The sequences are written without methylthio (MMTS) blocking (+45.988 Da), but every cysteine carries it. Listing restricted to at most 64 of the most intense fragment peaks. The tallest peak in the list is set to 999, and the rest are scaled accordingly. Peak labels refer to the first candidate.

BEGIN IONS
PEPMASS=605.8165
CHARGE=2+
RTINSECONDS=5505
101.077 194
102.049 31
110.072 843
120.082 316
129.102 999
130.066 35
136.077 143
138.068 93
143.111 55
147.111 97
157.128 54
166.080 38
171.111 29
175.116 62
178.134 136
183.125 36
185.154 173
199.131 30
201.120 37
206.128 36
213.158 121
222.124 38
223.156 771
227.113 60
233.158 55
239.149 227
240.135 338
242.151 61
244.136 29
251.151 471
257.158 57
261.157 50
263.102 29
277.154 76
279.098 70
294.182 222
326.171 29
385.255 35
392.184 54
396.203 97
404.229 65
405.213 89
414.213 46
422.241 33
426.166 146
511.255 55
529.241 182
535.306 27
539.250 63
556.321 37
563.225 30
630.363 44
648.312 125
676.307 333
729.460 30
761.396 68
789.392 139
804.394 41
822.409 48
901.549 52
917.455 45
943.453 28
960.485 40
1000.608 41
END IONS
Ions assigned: 294.18 -> y_2 +KF, 422.24 -> y_3 +Q, 960.49 -> y_7, 251.15 -> b_2 +HI, 414.21 -> b_3 +Y, 529.24 -> b_4 +D, 676.31 -> b_5 +F, 789.39 -> b_6 +I, 917.46 -> b_7 +Q, 277.15 -> y_2-NH3, 404.23 -> y_3-H2O, 405.21 -> y_3-NH3, 943.45 -> y_7-NH3, 396.20 -> b_3-H2O, 223.16 -> a_2, 648.31 -> a_5, 761.40 -> a_6, 242.15 -> int IQ, 263.10 -> int DF, 279.10 -> int YD, 392.18 -> int IYD, 426.17 -> int YDF, 539.25 -> int IYDF, 110.07 -> Imm-H, 120.08 -> Imm-F, 136.08 -> Imm-Y
Best candidate: HIYDFIQKF
Match confidence: very strong
Could also be: n/a
Mods: none
Molecular formula: C60H83N13O14
Error: +0.2 ppm
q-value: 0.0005
Measured neutral mass: 1209.618 Da

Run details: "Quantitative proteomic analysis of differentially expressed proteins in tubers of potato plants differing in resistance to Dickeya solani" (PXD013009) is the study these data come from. The sample derives from Solanum tuberosum. Experimental condition: material: tuber tissue. Cleavage enzyme: trypsin. The instrument used was Q Exactive.